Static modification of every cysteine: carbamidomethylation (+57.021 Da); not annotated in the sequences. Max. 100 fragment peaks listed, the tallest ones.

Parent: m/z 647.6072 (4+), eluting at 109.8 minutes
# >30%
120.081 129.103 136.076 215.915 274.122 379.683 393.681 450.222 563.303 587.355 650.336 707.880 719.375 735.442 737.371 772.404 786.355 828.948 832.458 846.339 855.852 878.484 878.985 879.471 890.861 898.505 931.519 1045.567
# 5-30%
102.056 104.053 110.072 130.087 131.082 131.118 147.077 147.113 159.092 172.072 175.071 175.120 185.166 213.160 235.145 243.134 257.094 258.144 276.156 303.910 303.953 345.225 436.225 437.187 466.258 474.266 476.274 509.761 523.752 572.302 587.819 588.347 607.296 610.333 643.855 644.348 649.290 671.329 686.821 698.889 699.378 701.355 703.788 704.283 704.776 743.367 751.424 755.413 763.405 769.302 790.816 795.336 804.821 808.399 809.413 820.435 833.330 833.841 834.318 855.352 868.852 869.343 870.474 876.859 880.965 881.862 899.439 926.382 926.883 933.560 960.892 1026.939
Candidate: SGKLDAFLVLEQLRCNGVLEGIR
Confidence in the match: 0.99
Modifications: only the fixed ones
Formula: C113H191N33O34S
Precursor mass error: +1.7 ppm
Intensity explained: 30%
Backbone bonds with an ion: 11 of 22
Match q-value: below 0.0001
Species: Mus musculus
Observed mass: 2586.400 Da
Annotated peaks: 102.056 -> Imm-E | 120.081 -> Imm-F | 175.120 -> y1 | 345.225 -> y3 | 474.266 -> y4 | 572.302 -> b6 | 587.355 -> y5 | 643.855 -> y11²⁺ | 698.889 -> b13-H2O²⁺ | 699.378 -> b13-NH3²⁺ | 701.355 -> b7-H2O | 707.880 -> y12²⁺ | 719.375 -> b7 | 763.405 -> y13-H2O²⁺ | 772.404 -> y13²⁺ | 820.435 -> y14-NH3²⁺ | 828.948 -> y14²⁺ | 832.458 -> b8 | 878.484 -> y15²⁺ | 878.985 -> y15²⁺ isotope | 931.519 -> b9

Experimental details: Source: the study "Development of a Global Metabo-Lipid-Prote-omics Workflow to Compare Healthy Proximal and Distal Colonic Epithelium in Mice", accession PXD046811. organism=Mus musculus. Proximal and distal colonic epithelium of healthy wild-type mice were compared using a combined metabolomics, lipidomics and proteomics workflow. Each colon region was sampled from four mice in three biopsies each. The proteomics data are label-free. Recorded for this sample: genotype: wild type; health: healthy. The protease used was trypsin. Precursors were fragmented using HCD; instrument: Q Exactive HF-X.